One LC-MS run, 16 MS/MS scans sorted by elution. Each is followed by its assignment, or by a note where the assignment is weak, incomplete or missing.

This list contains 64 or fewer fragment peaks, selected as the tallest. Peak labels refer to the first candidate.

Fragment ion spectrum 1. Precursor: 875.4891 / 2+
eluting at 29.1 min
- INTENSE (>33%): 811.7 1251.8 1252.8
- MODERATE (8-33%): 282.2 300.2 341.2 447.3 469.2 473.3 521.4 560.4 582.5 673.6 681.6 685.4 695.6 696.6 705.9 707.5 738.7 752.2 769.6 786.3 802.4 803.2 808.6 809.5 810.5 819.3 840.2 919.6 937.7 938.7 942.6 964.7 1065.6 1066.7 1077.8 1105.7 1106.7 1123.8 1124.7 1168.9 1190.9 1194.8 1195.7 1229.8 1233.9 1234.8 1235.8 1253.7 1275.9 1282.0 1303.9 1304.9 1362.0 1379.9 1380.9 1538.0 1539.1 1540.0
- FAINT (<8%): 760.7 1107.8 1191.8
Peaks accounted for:
447.3 y4
560.4 y5
673.6 y6
937.7 y8
1065.6 y9
1194.8 y10
1251.8 y11
1379.9 y12
1538.0 y14
819.3 y15^2
964.7 b9
1077.8 b10
1190.9 b11
1303.9 b12
919.6 y8-H2O
1234.8 y11-NH3
760.7 y14-H2O^2
1275.9 a12
769.6 y7-NH3 or y14^2
938.7 y8 isotope
1066.7 y9 isotope
1191.8 b11 isotope
1195.7 y10 isotope
1235.8 y11-NH3 isotope
1252.8 y11 isotope
1304.9 b12 isotope
1380.9 y12 isotope
1539.1 y14 isotope
Top candidate: LVSAKGEKELLIGNEK + a sodium ion in place of a proton (+21.982 Da) (site open), probability 0.90

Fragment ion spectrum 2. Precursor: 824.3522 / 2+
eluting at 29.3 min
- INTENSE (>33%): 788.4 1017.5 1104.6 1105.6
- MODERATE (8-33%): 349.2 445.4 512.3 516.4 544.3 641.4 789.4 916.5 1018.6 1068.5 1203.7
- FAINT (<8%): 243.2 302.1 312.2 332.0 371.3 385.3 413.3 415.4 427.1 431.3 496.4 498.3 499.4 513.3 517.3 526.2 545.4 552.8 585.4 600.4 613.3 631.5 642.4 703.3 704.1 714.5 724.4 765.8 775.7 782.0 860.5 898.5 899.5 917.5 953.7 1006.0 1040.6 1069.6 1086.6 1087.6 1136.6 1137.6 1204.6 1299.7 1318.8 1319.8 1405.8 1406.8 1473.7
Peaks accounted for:
349.2 y2
512.3 y3
641.4 y4
788.4 y5
916.5 y6
1017.5 y7
1104.6 y8
552.8 y8^2
1203.7 y9
1318.8 y10
1405.8 y11
243.2 b2
445.4 b4
544.3 b5
631.5 b6
860.5 b8
1136.6 b10
1299.7 b11
1473.7 b12
898.5 y6-H2O
899.5 y6-NH3
312.2 b3-H2O
613.3 b6-H2O
714.5 b7-H2O
516.4 a5
513.3 y3 isotope
545.4 b5 isotope
642.4 y4 isotope
789.4 y5 isotope
917.5 y6 isotope
1018.6 y7 isotope
1105.6 y8 isotope
1137.6 b10 isotope
1204.6 y9 isotope
1319.8 y10 isotope
1406.8 y11 isotope
Top candidate: LESDVSTQM(+15.99)EYC(+71.04)R, probability 0.90
Molecular formula: C66H106N18O27S2
Calculated monoisotopic mass: 1646.6916 Da
Error: -1.1 ppm
Intensity explained: 80%
Cleavages seen: 11 of 12
Order not shown by the fragments: L1-E2

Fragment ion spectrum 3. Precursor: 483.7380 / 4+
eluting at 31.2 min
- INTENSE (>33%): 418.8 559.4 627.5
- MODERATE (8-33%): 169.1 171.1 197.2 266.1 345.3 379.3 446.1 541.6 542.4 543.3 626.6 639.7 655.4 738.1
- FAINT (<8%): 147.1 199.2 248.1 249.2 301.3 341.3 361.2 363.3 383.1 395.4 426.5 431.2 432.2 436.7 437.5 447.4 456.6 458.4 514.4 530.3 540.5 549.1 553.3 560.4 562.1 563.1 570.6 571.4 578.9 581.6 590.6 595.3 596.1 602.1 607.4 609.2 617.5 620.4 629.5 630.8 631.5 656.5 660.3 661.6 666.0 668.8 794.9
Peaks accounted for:
147.1 y1
345.3 y3
458.4 y4
639.7 y11^2
266.1 b2
379.3 b3
542.4 b4
655.4 b5
738.1 b12^2
361.2 b3-H2O
543.3 b4 isotope
656.5 b5 isotope
Top candidate: HQLYIHETVNSNIPTK with a calcium ion in place of two protons (+37.947 Da); the site is not settled, probability 0.90

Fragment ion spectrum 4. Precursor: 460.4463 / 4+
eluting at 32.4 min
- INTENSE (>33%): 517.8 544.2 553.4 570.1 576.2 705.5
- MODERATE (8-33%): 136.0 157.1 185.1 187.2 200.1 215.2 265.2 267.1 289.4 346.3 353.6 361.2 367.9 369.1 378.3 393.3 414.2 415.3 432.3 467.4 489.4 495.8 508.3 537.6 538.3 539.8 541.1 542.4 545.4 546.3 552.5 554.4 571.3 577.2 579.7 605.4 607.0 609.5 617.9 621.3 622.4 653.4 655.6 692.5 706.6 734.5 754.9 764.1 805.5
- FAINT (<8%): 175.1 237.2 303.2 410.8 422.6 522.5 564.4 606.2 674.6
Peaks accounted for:
378.3 y3
538.3 y4
346.3 y5^2
410.8 y6^2
467.4 y7^2
517.8 y8^2
553.4 y9^2
617.9 y10^2
764.1 y12^2
576.2 y14^3
185.1 b2
605.4 b5
303.2 b5^2
734.5 b6
367.9 b6^2
805.5 b7
544.2 y9-H2O^2
157.1 a2 or b3^2
136.0 Y immonium
Top candidate: LAKEYEATLEDC(+57.02)C(+57.02)AK with a calcium ion in place of two protons (+37.947 Da); the site is not settled, probability 0.90

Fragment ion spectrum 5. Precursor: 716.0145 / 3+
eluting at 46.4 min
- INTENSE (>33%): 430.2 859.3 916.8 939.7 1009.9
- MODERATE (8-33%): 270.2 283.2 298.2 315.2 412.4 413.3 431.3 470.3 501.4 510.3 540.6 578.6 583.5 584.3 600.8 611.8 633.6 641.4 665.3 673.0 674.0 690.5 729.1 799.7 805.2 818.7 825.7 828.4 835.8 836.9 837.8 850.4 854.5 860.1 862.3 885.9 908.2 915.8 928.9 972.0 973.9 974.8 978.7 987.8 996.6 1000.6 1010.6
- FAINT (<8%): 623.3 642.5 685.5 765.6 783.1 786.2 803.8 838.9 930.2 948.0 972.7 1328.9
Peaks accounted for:
641.4 y6
939.7 y9
470.3 y9^2
996.6 y10
600.8 y12^2
665.3 y13^2
729.1 y14^2
859.3 y16^2
916.8 y17^2
1009.9 y18^2
315.2 b2
430.2 b3
690.5 b5
803.8 b14^2
972.0 b17^2
623.3 y6-H2O
298.2 b2-NH3
1000.6 b18^2 or y18-H2O^2
431.3 b3 isotope
Top candidate: KWDPYKQGFGNIATNAEGK plus a sodium ion in place of a proton (+21.982 Da), site not determined, probability 0.90

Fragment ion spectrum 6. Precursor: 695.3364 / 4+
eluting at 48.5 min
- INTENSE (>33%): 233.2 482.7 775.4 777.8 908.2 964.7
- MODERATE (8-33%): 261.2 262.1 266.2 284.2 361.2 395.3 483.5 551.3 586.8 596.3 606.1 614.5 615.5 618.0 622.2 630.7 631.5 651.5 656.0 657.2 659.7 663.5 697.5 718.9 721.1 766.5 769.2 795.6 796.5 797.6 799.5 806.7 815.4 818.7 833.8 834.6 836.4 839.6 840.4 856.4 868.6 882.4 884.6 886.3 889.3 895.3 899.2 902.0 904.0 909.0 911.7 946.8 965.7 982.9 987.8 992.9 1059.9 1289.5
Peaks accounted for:
284.2 y2
697.5 y6
796.5 y7
964.7 y9
482.7 y9^2
615.5 y11^2
806.7 y22^3
840.4 y23^3
261.2 b2
815.4 b7
775.4 b14^2
908.2 b16^2
266.2 y2-H2O
721.1 y13-H2O^2
233.2 a2
766.5 b14-H2O^2 or b21^3
797.6 y7 isotope
965.7 y9 isotope
Top candidate: IFTNDADFSGITNDHKPAVSQVVHK with a potassium ion in place of a proton (+37.956 Da); the site is not settled, probability 0.90
From protein: Uncharacterized protein (A0AC11BDH1)

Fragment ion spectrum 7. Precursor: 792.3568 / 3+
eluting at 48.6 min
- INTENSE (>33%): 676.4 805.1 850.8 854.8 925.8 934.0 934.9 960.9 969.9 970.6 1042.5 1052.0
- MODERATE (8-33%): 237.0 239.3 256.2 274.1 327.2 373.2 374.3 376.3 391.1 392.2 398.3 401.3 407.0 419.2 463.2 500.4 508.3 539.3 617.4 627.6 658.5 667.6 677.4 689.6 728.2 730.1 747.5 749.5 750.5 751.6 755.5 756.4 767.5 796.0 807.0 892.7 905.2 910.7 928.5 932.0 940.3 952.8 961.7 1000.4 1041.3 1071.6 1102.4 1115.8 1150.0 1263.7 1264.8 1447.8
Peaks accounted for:
376.3 y3
539.3 y4
676.4 y5
928.5 y7
1041.3 y8
755.5 y12^2
805.1 y13^2
854.8 y14^2
934.9 y15^2
969.9 y16^2
1052.0 y17^2
1102.4 y18^2
274.1 b3
508.3 b5
1263.7 b11
1447.8 b13
850.8 b15^2
1000.4 b17^2
796.0 y13-H2O^2
419.2 b4-H2O
667.6 b17^3 or b12^2
767.5 b7 or y19-H2O^3
677.4 y5 isotope
1264.8 b11 isotope
Top candidate: GDTYAC(+57.02)VVMHEALHN(+0.98)HYTQK, probability 0.95
Molecular formula: C102H151N29O33S2
Calculated monoisotopic mass: 2374.0471 Da
Error: +0.6 ppm
Intensity explained: 47%
Cleavages seen: 13 of 19
Order not shown by the fragments: G1-D2, M9-E11, H14-N15, T18-K20

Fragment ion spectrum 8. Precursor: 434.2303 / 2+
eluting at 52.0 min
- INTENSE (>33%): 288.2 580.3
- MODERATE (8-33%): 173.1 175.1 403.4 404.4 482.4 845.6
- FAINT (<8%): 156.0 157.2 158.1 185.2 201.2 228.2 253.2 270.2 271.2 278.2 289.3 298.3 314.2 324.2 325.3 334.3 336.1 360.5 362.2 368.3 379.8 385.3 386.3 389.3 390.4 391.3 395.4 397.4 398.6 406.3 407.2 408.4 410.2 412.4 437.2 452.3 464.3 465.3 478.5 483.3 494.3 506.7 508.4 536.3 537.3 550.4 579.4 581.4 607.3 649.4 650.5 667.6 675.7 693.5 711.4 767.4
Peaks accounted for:
175.1 y1
288.2 y2
403.4 y3
201.2 b2
465.3 b4
580.3 b5
693.5 b6
157.2 y1-H2O
158.1 y1-NH3
270.2 y2-H2O
271.2 y2-NH3
386.3 y3-NH3
173.1 a2
581.4 b5 isotope
Top candidate: SILEDLR plus a sodium ion in place of a proton (+21.982 Da), site not determined, probability 0.90

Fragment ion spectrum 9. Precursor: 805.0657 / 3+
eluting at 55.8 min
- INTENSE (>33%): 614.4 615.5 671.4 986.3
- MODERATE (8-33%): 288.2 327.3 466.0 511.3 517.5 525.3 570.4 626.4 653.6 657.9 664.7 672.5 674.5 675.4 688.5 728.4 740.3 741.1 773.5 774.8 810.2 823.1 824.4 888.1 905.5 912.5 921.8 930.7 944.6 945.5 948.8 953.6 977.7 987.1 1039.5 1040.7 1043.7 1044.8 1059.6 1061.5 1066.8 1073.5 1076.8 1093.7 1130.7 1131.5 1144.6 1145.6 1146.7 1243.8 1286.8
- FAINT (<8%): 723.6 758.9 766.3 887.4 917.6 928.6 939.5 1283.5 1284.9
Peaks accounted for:
525.3 y4
688.5 y5
944.6 y7
1073.5 y8
1144.6 y9
823.1 y13^2
887.4 y14^2
986.3 y16^2
657.9 y16^3
928.6 y15-H2O^2
912.5 b8-NH3
626.4 b11-H2O^2
1043.7 y17^2 or b9
1145.6 y9 isotope
Top candidate: EVVDPTKC(+57.02)NLLAEKQYGFC(+71.04)K, probability 0.35; anything else, probability 0.65

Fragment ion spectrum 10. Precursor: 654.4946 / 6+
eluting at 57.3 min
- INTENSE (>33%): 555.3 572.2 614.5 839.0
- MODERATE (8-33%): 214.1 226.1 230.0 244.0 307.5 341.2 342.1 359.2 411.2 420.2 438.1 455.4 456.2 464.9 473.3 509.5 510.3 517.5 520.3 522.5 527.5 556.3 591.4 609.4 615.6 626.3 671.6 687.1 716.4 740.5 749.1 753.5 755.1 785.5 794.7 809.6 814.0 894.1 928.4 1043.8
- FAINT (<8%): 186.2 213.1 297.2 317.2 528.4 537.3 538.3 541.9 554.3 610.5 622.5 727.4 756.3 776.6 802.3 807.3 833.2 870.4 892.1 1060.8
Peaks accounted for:
614.5 y5
727.4 y6
464.9 y8^2
522.5 y9^2
622.5 y11^2
687.1 y12^2
230.0 b2
359.2 b3
473.3 b4
572.2 b5
213.1 b2-NH3
341.2 b3-H2O
342.1 b3-NH3
554.3 b5-H2O
615.6 y5 isotope
Top candidate: DNENVVNEYSSHLEKHQLYIHETVN(+0.98)SNIPTKLR, probability 0.80; DNENVVNEYSSHLEKHQLYIHETVNSN(+0.98)IPTKLR, probability 0.10
Same sequence; the site is what is uncertain.

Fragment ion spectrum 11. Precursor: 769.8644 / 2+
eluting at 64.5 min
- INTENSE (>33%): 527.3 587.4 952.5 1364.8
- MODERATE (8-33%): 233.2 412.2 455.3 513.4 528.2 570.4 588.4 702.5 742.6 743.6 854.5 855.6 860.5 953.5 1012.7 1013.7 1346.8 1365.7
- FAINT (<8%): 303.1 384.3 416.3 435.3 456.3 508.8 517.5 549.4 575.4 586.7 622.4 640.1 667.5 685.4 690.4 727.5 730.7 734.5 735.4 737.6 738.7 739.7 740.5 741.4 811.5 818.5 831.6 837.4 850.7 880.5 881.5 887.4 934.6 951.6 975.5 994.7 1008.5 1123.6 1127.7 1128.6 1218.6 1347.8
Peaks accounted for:
587.4 y5
702.5 y6
1012.7 y8
1127.7 y9
640.1 y10^2
412.2 b3
527.3 b4
690.4 b5
837.4 b6
952.5 b7
1123.6 b9
1364.8 b11
513.4 y4-NH3
570.4 y5-NH3
685.4 y6-NH3
831.6 y7-H2O
994.7 y8-H2O
934.6 b7-H2O
1218.6 b10-H2O
1346.8 b11-H2O
233.2 a2
384.3 a3
528.2 b4 isotope
588.4 y5 isotope
953.5 b7 isotope
1013.7 y8 isotope
1128.6 y9 isotope
1365.7 b11 isotope
Top candidate: FLEDYFDGNLKR and a sodium ion in place of a proton (+21.982 Da), position not fixed by the fragments, probability 0.90

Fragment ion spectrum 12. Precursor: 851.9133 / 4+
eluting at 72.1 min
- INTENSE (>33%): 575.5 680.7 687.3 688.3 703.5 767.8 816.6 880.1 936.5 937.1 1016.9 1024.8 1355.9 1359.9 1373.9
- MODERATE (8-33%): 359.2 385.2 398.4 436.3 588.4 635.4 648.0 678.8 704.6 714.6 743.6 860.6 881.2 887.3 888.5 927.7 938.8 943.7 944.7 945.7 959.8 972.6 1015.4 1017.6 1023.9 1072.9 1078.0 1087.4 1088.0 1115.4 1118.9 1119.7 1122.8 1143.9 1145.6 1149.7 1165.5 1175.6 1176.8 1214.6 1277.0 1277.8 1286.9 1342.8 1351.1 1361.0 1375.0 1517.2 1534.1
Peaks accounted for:
575.5 y5
703.5 y6
816.6 y7
944.7 y8
1118.9 y9
1175.6 y10
1373.9 y12
767.8 y13^2
1277.8 b12
688.3 b13^2
880.1 b17^2
936.5 b18^2
1016.9 b19^2
1143.9 b22^2
1355.9 y12-H2O
1145.6 b11-NH3
1342.8 b25-H2O^2
927.7 b18-H2O^2 or y8-NH3
704.6 y6 isotope
1119.7 y9 isotope
1176.8 y10 isotope
1375.0 y12 isotope
Top candidate: KPPDADGC(+57.02)LHADPDLGVLC(+57.02)PTGC(+71.04)QLQDTLVK, probability 0.40; anything else, probability 0.60

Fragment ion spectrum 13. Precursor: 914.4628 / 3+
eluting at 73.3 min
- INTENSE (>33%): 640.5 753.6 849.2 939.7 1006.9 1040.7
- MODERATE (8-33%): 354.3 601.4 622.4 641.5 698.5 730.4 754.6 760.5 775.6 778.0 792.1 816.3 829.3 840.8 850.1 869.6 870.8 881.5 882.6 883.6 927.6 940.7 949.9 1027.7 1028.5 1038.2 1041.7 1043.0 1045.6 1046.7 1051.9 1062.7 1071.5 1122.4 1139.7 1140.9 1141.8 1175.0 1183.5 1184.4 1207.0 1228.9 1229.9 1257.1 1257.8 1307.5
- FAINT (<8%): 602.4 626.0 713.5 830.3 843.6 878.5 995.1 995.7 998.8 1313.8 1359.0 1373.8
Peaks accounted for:
640.5 y6
753.6 y7
882.6 y8
939.7 y9
1040.7 y10
1228.9 y12
775.6 y15^2
849.2 y16^2
1006.9 y19^2
1071.5 y20^2
1139.7 y21^2
1183.5 y22^2
1257.1 y23^2
1307.5 y24^2
601.4 b5
730.4 b6
843.6 b7
1045.6 b9
995.1 b18^2
1051.9 b19^2
713.5 b6-NH3
792.1 b14-H2O^2
641.5 y6 isotope
754.6 y7 isotope
883.6 y8 isotope
940.7 y9 isotope
1041.7 y10 isotope
1046.7 b9 isotope
1229.9 y12 isotope
Top candidate: KTFSHELSDFGLESTTGEIPVVAVR + a sodium ion in place of a proton (+21.982 Da) (site open), probability 0.90

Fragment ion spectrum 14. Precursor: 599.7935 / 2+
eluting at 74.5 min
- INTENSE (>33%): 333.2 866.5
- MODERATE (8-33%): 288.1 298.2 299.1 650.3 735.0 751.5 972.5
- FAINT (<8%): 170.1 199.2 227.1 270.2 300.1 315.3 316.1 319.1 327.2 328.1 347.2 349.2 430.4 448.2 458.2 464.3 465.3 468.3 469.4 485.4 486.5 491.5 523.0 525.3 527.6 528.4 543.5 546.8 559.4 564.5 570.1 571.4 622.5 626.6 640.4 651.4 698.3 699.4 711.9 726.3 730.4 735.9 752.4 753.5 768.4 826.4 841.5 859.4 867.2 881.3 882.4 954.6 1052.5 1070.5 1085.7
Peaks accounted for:
333.2 y2
448.2 y3
730.4 y5
859.4 y6
972.5 y7
227.1 b2
469.4 b4
751.5 b6
866.5 b7
1052.5 b8
315.3 y2-H2O
316.1 y2-NH3
841.5 y6-H2O
199.2 a2
752.4 b6 isotope
Top candidate: LLIEMEDWK with a sodium ion in place of a proton (+21.982 Da); the site is not settled, probability 0.90

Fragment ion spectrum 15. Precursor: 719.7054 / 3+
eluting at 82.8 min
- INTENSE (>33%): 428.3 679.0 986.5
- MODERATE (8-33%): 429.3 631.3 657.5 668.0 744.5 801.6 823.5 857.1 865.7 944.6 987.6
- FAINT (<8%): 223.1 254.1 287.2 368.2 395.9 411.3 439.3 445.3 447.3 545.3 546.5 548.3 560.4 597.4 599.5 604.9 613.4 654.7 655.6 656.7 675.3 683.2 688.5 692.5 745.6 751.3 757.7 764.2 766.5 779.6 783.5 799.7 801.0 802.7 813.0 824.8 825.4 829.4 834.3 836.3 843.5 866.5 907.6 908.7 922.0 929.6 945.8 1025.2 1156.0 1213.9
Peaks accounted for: no ion series assigned
Top candidate: no peptide assigned

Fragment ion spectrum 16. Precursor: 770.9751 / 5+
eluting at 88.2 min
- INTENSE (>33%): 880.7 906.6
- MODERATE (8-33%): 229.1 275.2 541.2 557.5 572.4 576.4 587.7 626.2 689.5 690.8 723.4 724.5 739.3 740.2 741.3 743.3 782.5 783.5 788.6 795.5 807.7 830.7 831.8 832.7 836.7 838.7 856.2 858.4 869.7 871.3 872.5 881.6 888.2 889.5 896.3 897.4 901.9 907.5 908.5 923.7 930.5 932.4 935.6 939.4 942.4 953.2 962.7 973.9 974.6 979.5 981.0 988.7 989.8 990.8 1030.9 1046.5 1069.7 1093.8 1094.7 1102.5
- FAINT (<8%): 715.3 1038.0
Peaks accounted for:
275.2 y2
576.4 y4
689.5 y5
836.7 y6
1093.8 y9
880.7 y16^2
1030.9 y18^2
229.1 b2
889.5 b8
557.5 b10^2
953.2 b16^2
871.3 b8-H2O
1038.0 b17-NH3^2
Top candidate: LDSSQDGWHSWLIEHLWPQ(+0.98)GPSTVDAAFLWDKK, probability 0.50; LDSSQ(+0.98)DGWHSWLIEHLWPQGPSTVDAAFLWDKK, probability 0.20; LDSSQDGWHSWLIEHLWPQGPSTVDAAFLWDKK with an M+1 precursor, probability 0.20
The extra dalton could be deamidation or an isotope peak.

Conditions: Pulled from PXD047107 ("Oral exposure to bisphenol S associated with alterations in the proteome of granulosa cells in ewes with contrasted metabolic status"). The sample was prepared from Ovis aries. The study examines how chronic oral bisphenol S exposure (0 or 50 µg/kg/day) affects the granulosa cell proteome of ewes on restricted or well-fed diets, in a 2x2 design with 4 pooled biological replicates per group. Sample conditions: strain: Ile-de-France; material: granulosa cells from preovulatory follicles; fraction: gel band 2. Cleavage enzyme: trypsin. Data were collected on LTQ Orbitrap Velos. MS2 resolution: low (0.5 m/z tolerance).